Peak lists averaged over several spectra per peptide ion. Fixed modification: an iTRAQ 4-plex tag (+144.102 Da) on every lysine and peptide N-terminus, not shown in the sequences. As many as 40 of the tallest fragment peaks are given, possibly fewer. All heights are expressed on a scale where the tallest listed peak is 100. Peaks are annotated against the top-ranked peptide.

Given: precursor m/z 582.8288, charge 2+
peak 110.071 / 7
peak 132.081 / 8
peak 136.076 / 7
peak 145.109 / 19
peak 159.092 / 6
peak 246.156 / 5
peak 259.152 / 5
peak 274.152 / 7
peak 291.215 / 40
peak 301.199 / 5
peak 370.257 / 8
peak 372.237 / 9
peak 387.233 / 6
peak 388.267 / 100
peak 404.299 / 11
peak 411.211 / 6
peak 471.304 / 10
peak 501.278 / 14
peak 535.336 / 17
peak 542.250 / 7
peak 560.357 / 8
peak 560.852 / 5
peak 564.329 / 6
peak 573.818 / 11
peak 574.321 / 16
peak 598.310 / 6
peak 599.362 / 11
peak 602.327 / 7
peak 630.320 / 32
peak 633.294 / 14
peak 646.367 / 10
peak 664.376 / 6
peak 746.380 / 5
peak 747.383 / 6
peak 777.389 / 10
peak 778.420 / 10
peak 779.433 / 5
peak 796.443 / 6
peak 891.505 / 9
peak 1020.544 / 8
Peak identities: 388.267 [y2]; 291.215 [y1]; 630.320 [b4]; 145.109 [whole tag]; 535.336 [y3]; 574.321 [precursor-17(2+)]; 501.278 [b3]; 573.818 [precursor-18(2+)]; 777.389 [b5]; 778.420 [y5]; 646.367 [y4-18]; 891.505 [y6]; 370.257 [y2-18]; 274.152 [b1]; 602.327 [a4]; 387.233 [b2]; 664.376 [y4]; 779.433 [y5 13C]; 246.156 [a1]
Leading candidate: EINEFPK (firm, 99%)
Molecular formula: C48[13C]6H85N11[15N]2O15 | Theoretical neutral mass: 1163.6430 Da | Explained intensity: 68% | Bonds covered: 6 of 6 | Residues the ladder does not order: none

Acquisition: organism=Plasmodium falciparum. Fragmentation was carried out by HCD.